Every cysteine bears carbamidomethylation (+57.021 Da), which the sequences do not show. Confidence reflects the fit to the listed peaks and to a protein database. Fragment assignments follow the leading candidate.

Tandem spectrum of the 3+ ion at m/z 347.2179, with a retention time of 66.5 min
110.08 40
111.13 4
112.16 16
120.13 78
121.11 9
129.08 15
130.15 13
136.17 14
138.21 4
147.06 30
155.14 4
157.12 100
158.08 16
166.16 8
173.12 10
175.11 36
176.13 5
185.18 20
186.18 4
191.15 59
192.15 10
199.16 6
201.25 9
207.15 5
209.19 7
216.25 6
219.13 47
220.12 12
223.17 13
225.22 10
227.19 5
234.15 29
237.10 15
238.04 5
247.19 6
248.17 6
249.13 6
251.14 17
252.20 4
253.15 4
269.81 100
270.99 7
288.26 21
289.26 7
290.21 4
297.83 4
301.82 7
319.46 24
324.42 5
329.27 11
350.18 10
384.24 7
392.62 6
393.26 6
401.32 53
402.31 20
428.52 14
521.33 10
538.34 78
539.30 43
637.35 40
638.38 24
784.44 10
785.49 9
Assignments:
175.11	y1
288.26	y2
401.32	y3
201.25	y3 2+
538.34	y4
269.81	y4 2+
637.35	y5
319.46	y5 2+
784.44	y6
428.52	y7 2+
185.18	b2
521.33	y4-NH3
157.12	a2 or y1-H2O
110.08	Imm-H
120.13	Imm-F
402.31	y3 isotope
What it could be:
* ALAFVHLIR | 99%
Modified residues: none
Calculated mass: 1038.6338 Da
Explained intensity: 53%
Observed mass: 1038.632 Da
Residues the ladder does not order: A1-L2

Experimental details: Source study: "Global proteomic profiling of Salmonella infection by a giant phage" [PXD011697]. organism=Salmonella phage SPN3US. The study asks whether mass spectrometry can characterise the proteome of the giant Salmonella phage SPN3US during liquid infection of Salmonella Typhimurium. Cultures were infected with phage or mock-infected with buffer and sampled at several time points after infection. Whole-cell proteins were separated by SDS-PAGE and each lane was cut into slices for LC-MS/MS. The proteins underwent trypsin digestion. MS/MS acquired on Orbitrap Fusion Lumos. Fragment m/z values are accurate only to about 0.5.